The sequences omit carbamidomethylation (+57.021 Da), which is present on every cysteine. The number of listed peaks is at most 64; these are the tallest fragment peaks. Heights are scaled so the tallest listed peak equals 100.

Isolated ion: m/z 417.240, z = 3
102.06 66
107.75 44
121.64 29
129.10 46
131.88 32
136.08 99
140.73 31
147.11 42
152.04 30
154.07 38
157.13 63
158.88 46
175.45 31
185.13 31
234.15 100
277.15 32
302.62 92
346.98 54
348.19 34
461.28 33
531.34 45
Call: ALYLEELALSK
P(correct): 99%
Share of listed intensity explained: 51% | Backbone bonds with an ion: 5 of 10 | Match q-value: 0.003
Interpreted peaks:
- E immonium, 102.06
- y(1)-H2O, 129.10
- Y immonium, 136.08
- y(1), 147.11
- a(2), 157.13
- b(2), 185.13
- y(2), 234.15
- b(3), 348.19
- b(4), 461.28

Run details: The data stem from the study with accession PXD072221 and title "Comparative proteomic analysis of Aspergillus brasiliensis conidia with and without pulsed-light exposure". Organism(s): Aspergillus brasiliensis CBS 101740. Recorded for this sample: strain: CBS 101740; material: conidia; treatment: untreated control; dose: 0 J/cm2. Proteins were cut into peptides with trypsin. Instrument = Q Exactive HF.